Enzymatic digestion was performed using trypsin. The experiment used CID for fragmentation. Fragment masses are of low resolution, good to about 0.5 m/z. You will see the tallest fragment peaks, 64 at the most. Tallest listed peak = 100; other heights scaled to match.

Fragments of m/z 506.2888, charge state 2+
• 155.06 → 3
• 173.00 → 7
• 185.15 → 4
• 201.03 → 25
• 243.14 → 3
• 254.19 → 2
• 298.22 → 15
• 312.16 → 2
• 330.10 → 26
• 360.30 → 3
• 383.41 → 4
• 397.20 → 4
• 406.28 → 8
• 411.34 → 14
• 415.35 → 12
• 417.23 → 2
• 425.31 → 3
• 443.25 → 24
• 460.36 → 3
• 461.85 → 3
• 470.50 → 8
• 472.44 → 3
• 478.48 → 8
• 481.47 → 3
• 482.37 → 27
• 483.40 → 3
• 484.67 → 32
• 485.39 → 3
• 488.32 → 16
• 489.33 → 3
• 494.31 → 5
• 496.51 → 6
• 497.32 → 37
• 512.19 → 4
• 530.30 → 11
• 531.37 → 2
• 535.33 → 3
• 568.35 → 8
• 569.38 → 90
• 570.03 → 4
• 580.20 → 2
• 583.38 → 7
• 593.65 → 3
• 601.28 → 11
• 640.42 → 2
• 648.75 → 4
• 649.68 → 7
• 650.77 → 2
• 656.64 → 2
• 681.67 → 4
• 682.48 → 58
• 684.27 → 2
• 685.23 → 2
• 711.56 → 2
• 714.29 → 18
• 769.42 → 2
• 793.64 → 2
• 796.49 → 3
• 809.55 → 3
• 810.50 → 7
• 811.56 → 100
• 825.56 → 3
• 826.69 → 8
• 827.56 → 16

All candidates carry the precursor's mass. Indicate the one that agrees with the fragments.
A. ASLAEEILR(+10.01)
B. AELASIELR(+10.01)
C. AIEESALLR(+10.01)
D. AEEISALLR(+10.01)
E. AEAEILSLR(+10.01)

AEEISALLR(+10.01), option D. Series b and y, matched ions: 8 for A, 9 for B, 11 for C, 16 for D and 8 for E.

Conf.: 99%
Marked peaks:
185.15  y1
201.03  b2
298.22  y2
312.16  b3-H2O
330.10  b3
411.34  y3
425.31  b4-H2O
443.25  b4
482.37  y4
483.40  y4 isotope
497.32  p-H2O^2+
512.19  b5-H2O
530.30  b5
531.37  b5 isotope
569.38  y5
583.38  b6-H2O
601.28  b6
682.48  y6
714.29  b7
809.55  b8-H2O
811.56  y7
827.56  b8